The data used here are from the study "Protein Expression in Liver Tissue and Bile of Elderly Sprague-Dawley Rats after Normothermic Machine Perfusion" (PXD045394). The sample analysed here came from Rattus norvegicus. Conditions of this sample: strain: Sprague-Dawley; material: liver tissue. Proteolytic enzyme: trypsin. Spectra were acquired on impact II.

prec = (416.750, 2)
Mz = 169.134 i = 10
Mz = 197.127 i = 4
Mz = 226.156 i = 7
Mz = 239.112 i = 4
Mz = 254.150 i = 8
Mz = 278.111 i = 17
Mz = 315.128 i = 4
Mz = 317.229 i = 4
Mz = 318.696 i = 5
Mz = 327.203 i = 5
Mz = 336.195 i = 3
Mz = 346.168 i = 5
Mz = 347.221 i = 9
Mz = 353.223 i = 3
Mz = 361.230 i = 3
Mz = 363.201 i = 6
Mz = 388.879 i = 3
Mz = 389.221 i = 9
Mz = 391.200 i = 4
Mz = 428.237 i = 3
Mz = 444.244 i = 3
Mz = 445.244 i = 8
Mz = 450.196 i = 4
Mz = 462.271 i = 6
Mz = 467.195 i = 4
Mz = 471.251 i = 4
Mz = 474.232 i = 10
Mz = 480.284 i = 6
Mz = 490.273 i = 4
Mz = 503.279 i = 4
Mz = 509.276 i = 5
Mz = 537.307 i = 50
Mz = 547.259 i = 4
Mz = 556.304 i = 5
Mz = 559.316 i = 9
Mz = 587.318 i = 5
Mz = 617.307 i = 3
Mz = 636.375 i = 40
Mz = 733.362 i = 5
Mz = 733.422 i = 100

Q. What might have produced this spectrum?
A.
- VPVGYGIK [90%]

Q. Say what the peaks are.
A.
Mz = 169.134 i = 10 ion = a2
Mz = 197.127 i = 4 ion = b2
Mz = 226.156 i = 7 ion = none
Mz = 239.112 i = 4 ion = none
Mz = 254.150 i = 8 ion = internal-PVG
Mz = 278.111 i = 17 ion = none
Mz = 315.128 i = 4 ion = none
Mz = 317.229 i = 4 ion = none
Mz = 318.696 i = 5 ion = y6++
Mz = 327.203 i = 5 ion = none
Mz = 336.195 i = 3 ion = none
Mz = 346.168 i = 5 ion = none
Mz = 347.221 i = 9 ion = none
Mz = 353.223 i = 3 ion = b4
Mz = 361.230 i = 3 ion = none
Mz = 363.201 i = 6 ion = none
Mz = 388.879 i = 3 ion = none
Mz = 389.221 i = 9 ion = none
Mz = 391.200 i = 4 ion = internal-GYGI
Mz = 428.237 i = 3 ion = none
Mz = 444.244 i = 3 ion = none
Mz = 445.244 i = 8 ion = none
Mz = 450.196 i = 4 ion = none
Mz = 462.271 i = 6 ion = y4-H2O
Mz = 467.195 i = 4 ion = none
Mz = 471.251 i = 4 ion = none
Mz = 474.232 i = 10 ion = none
Mz = 480.284 i = 6 ion = y4
Mz = 490.273 i = 4 ion = none
Mz = 503.279 i = 4 ion = none
Mz = 509.276 i = 5 ion = none
Mz = 537.307 i = 50 ion = y5
Mz = 547.259 i = 4 ion = none
Mz = 556.304 i = 5 ion = none
Mz = 559.316 i = 9 ion = none
Mz = 587.318 i = 5 ion = internal-PVGYGI
Mz = 617.307 i = 3 ion = none
Mz = 636.375 i = 40 ion = y6
Mz = 733.362 i = 5 ion = none
Mz = 733.422 i = 100 ion = y7

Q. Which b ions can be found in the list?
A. b2 and b4.

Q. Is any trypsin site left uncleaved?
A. No.

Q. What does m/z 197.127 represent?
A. The m/z 197.127 peak is b2, meaning the first 2 residues (VP), charge 1+.